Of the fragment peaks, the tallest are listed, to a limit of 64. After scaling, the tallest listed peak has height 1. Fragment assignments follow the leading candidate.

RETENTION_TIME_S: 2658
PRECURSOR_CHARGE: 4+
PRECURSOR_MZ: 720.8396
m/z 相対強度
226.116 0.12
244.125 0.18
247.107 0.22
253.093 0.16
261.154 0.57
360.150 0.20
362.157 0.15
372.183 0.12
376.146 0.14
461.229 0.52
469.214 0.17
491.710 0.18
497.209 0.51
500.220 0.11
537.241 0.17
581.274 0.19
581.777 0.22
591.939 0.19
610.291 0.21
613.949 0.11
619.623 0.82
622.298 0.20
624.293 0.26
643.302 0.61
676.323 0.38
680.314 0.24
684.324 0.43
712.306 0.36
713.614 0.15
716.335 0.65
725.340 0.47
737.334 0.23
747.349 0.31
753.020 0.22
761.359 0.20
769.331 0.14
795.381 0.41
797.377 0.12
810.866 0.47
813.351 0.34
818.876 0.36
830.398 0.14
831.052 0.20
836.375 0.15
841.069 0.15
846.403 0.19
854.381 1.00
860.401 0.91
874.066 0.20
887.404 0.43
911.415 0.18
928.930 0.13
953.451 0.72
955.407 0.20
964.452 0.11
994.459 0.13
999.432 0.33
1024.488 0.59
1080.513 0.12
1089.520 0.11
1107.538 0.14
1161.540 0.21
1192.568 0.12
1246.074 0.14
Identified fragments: y2 = 261.154, y4 = 461.229, y5 = 624.293, y6 = 725.340, y7 = 854.381, y8 = 953.451, y9 = 1024.488, y10 = 1161.540, y10^2+ = 581.274, y13^2+ = 761.359, y14^2+ = 818.876, y15^2+ = 887.404, y15^3+ = 591.939, y21^2+ = 1192.568, y21^3+ = 795.381, y22^3+ = 841.069, b3 = 360.150, b4 = 497.209, b6^2+ = 362.157, b9 = 994.459, b10 = 1107.538, b12^2+ = 680.314, b13^2+ = 737.334, b14^2+ = 810.866, b15^2+ = 860.401, b16^2+ = 928.930, b16^3+ = 619.623, b17^2+ = 964.452, b17^3+ = 643.302, b18^3+ = 676.323, b20^3+ = 753.020, b22^2+ = 1246.074, b22^3+ = 831.052, b23^3+ = 874.066, y2-NH3 = 244.125, y3-H2O = 372.183, y7-H2O = 836.375, y11-NH3^2+ = 622.298, b10-H2O = 1089.520, a4 = 469.214, parent-H2O^4+ = 716.335, DH internal = 253.093, y10^2+ isotope = 581.777
Leading candidate: FPDHPEIGTLHDNFVHAVETYAENK
Estimated confidence: very likely, 90%
Close rivals: nothing close
Modified residues: none; Formula: C130H186N34O41; Calculated monoisotopic mass: 2879.3515 Da; Intensity explained: 77%; Stretches of unproven order: F1-D3, P5-E6, I7-T9, N24-K25

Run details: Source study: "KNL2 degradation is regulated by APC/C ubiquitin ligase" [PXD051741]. The sample material stems from Arabidopsis thaliana. Experimental condition: extract: IgG bead affinity purification, in-gel tryptic digest. The proteins were cleaved with trypsin. The instrument used was maXis.